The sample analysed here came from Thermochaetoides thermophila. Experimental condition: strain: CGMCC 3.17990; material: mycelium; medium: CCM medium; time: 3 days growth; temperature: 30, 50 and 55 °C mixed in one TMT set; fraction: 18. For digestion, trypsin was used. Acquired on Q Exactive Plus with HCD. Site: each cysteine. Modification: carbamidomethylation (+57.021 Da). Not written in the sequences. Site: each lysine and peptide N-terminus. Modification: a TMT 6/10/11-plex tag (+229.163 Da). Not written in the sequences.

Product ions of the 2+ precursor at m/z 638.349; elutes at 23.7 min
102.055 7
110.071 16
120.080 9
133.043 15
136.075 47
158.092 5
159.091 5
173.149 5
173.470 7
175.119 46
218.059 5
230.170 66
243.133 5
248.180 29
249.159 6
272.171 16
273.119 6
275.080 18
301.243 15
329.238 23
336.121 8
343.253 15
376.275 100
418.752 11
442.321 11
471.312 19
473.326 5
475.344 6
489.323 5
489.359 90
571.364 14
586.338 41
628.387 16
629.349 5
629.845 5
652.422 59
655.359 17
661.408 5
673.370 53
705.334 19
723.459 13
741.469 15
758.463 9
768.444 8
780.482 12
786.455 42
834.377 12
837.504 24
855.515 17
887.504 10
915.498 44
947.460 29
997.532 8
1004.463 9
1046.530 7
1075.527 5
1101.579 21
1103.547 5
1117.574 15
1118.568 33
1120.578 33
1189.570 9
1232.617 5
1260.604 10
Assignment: VLEGLNMDR
Estimated confidence: almost certain, 99%
Mods: only the fixed ones | Explained intensity: 29% | Bonds covered: 7 of 8 | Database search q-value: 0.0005 | Protein match: Flap endonuclease 1 (CTHT_0016650, G0S2B5) | Protein positions: 212-220 | Organism: Chaetomium thermophilum
Explained peaks: {"y1": 175.119, "y6": 705.334, "y7": 834.377, "y8": 947.460, "b1": 329.238, "b2": 442.321, "b3": 571.364, "b4": 628.387, "b5": 741.469, "b6": 855.515, "b8": 1101.579, "y1-NH3": 158.092, "y2-NH3": 273.119, "b5-H2O": 723.459, "b6-H2O": 837.504, "a1": 301.243, "prec-H2O(2+)": 629.349, "immonium E": 102.055, "cleaved tag": 230.170}